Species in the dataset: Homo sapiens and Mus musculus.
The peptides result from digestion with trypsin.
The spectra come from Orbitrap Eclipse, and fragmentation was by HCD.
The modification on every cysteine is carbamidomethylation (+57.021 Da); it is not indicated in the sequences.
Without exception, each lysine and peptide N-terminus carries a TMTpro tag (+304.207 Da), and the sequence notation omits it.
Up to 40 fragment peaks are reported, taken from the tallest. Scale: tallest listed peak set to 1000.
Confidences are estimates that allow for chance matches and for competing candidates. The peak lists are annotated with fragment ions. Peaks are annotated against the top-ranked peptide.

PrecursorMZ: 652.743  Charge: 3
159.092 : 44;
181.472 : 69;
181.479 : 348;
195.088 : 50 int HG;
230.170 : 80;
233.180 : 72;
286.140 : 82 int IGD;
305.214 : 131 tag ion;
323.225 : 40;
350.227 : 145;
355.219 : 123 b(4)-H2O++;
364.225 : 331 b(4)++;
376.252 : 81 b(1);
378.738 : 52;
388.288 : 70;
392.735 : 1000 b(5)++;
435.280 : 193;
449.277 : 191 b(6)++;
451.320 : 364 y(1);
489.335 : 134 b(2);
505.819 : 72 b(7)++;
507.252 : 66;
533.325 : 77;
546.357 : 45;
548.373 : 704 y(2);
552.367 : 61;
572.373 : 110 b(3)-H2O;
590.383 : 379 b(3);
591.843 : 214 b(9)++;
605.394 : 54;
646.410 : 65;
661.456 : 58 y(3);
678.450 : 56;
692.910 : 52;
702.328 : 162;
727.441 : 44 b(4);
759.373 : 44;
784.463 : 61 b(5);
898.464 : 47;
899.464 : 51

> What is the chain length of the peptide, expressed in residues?
13 amino acid residues.

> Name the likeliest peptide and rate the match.
  ALTHGIIGDLLPK (very high)

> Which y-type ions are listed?
y1, y2 and y3.

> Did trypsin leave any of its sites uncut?
Zero.

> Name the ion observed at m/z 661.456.
Ion y(3) is the peak at m/z 661.456: the last 3 residues (LPK), charge 1+.

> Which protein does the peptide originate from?
E3 ubiquitin-protein ligase TRIM37 (Trim37, Q6PCX9, Mus musculus), residues 811 to 823.